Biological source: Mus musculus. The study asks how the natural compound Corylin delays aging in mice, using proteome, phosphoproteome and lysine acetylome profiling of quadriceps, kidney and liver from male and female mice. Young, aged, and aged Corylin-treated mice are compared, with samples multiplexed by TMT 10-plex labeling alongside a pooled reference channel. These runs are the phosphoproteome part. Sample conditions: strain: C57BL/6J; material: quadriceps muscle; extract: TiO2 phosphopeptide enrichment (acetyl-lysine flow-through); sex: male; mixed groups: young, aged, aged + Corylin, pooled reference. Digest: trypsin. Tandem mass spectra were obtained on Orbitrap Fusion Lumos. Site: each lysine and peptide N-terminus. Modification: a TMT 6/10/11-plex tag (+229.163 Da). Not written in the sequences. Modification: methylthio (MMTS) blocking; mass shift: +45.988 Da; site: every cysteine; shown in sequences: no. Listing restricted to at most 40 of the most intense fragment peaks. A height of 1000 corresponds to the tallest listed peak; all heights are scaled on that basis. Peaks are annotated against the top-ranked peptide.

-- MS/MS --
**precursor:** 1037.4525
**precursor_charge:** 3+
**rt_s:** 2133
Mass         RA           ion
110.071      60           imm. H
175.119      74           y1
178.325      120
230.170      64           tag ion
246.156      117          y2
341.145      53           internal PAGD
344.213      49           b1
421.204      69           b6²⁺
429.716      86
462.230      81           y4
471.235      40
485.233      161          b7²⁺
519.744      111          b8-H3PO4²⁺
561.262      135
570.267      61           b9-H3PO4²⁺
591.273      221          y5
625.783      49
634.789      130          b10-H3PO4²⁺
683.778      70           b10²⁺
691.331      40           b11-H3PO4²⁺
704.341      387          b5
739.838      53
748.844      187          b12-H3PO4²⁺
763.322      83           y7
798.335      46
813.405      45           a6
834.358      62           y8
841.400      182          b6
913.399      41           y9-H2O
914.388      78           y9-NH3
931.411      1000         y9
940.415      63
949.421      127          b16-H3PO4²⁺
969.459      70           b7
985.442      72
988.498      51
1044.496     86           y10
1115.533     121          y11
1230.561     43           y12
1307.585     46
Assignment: NTGSDHQS[+79.9663]TELDGTQDAIPAGDESEAR (confidence 90%); NTGSDHQST[+79.9663]ELDGTQDAIPAGDESEAR (confidence 5%)
The peaks do not settle the modification site.
Modifications: phosphorylation on S8
Elemental formula: C118[13C]4H194N36[15N]O56P
Monoisotopic mass: 3109.3312 Da
Mass error: +1.4 ppm
From protein: Isoform 2 of Sarcalumenin (Srl, Q7TQ48-1)
Position in protein: 221-247
Neutral mass: 3109.336 Da
Peptide ends: one end was not made by the enzyme